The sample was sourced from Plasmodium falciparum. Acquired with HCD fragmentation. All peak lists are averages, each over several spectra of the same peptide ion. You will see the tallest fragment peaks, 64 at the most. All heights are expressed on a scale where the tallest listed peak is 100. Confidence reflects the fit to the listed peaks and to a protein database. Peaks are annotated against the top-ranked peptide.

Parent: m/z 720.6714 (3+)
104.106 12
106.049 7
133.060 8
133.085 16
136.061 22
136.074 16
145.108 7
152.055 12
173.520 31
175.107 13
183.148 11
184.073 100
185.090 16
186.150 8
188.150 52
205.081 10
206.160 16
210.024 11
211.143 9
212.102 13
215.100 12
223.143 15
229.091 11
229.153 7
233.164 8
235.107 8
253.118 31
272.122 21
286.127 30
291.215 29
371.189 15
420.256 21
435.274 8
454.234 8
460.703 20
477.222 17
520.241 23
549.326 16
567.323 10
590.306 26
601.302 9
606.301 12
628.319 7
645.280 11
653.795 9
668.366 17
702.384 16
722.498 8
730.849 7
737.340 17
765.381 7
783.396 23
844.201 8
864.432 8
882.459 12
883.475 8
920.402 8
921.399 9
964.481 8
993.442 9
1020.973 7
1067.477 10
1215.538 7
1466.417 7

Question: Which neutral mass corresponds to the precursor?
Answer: In daltons, 2158.992, from (m/z − 1.00728) × 3.

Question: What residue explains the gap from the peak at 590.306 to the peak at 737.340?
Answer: The peaks are 147.034 apart, matching methionine (M) with oxidation with residue mass 147.035.

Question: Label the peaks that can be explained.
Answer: {"whole tag": 145.11, "y1": 291.22, "y2": 420.26, "b3": 477.22, "y3": 567.32, "b4": 590.31, "y4": 668.37, "b5": 737.34, "y5-H2O": 765.38, "y5": 783.40, "y6": 882.46, "y6 13C": 883.48, "b7-H3PO4": 920.40, "b7-H3PO4 13C": 921.40, "b8-H3PO4": 1067.48}

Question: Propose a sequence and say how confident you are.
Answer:
  [iTRAQ4plex]-SMNIM[Oxidation]NS[Phospho]FLVDTFEK[iTRAQ4plex] [0.98]

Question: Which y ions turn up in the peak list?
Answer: y1, y2, y3, y4, y5 and y6.

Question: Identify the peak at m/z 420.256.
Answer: The ion observed at m/z 420.256 is y2. It represents the last 2 residues (EK), charge 1+.

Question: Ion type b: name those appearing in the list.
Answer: b3, b4 and b5.